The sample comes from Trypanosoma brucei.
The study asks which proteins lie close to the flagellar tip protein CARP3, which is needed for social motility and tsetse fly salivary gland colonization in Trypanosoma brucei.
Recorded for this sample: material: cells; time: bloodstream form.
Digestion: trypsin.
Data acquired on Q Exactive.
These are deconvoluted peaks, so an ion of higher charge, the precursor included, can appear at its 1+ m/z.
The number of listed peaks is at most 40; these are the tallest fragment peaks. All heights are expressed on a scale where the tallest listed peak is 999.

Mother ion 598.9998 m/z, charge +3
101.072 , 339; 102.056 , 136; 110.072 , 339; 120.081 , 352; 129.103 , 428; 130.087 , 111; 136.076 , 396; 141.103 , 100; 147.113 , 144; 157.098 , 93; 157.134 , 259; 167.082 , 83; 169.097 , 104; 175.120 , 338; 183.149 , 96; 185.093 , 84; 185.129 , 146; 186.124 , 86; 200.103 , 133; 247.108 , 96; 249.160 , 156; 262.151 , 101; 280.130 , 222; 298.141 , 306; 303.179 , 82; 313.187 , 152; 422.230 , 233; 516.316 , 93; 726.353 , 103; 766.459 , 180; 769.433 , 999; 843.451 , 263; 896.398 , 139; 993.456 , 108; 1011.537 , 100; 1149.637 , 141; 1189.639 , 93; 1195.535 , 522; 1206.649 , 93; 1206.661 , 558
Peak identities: Imm-Q at 101.072, Imm-H at 110.072, y1-H2O at 129.103, y1-NH3 at 130.087, Imm-Y at 136.076, y1 at 147.113, a2 at 157.134, b2 at 185.129, b3 at 313.187, y4 at 516.316, y6 at 766.459, b10-H2O at 1011.537, y10 at 1149.637, y11-NH3 at 1189.639, y11 at 1206.661
Best hit: LAQYIGPNTAHLLQQK
Reliability: strong
Alternatives: none close
Formula: C81H131N23O23; Mass error: -0.7 ppm; Share of listed intensity explained: 41%; Bonds covered: 7 of 15; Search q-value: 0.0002; Source protein: 60S ribosome subunit biogenesis protein NIP7 homolog (Tb10.389.1790, Q389E3); Protein's organism: Trypanosoma brucei; Observed mass: 1793.978 Da; Order not fixed by the main ion series: L1-A2, Y4-I5, P7-A10, H11-L12, L13-Q15